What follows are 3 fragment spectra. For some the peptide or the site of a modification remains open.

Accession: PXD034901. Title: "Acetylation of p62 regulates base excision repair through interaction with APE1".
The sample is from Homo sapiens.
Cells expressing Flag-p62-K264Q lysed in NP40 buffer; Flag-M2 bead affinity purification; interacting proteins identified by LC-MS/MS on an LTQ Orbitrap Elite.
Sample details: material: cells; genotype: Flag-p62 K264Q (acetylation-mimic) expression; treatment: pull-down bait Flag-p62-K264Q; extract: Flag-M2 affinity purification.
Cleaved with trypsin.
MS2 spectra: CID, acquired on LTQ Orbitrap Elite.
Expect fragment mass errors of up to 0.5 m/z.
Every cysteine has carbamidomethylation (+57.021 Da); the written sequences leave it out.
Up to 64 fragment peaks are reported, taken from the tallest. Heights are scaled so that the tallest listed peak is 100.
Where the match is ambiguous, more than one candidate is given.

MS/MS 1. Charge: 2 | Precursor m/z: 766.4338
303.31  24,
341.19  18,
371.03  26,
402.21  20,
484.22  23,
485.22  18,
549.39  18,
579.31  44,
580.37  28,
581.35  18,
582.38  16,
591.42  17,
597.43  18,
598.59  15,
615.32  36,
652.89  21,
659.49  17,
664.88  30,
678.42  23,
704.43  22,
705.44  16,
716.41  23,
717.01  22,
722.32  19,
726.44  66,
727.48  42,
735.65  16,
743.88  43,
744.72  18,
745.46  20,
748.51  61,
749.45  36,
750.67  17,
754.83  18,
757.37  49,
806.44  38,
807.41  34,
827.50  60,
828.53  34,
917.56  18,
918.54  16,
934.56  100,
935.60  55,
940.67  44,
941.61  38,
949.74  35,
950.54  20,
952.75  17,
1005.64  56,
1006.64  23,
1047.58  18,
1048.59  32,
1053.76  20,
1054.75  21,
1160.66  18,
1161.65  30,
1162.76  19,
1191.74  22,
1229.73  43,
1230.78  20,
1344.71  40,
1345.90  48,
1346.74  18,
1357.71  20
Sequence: RLTRAFQWAVQR (very high)
Assignments: y2 (303.31), y3 (402.21), y5 (659.49), b6 (745.46), prec-18^2 (757.37), y7-17 (917.56), y7 (934.56), y7+i (935.60), y8 (1005.64), y8+i (1006.64), y9 (1161.65), y9+i (1162.76), b10 (1229.73), b10+i (1230.78), b11 (1357.71)

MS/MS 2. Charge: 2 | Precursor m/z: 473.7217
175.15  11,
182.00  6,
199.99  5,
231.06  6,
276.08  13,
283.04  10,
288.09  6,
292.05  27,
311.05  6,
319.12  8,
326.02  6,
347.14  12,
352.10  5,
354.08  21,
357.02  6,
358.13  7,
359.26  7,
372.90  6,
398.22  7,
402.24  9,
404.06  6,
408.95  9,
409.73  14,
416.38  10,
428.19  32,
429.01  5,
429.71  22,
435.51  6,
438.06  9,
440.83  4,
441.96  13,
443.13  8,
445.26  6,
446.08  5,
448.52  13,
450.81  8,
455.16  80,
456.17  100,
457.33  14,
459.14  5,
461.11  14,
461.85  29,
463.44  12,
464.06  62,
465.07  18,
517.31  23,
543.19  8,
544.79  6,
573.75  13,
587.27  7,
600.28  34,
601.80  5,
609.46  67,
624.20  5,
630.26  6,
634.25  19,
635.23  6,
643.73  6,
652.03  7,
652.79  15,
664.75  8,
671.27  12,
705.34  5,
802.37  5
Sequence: unidentified

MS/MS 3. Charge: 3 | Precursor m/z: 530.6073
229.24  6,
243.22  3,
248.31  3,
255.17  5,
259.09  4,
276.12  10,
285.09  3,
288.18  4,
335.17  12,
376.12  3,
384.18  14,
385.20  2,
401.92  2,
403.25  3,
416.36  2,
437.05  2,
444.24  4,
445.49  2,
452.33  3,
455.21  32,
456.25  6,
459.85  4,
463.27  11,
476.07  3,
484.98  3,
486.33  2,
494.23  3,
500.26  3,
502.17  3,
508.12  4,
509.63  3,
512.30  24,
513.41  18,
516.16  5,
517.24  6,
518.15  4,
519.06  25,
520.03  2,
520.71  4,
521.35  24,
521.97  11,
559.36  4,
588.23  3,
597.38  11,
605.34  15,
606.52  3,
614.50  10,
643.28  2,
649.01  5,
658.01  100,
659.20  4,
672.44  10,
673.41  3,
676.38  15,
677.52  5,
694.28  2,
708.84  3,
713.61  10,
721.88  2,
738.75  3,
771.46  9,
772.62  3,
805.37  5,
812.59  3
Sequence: none found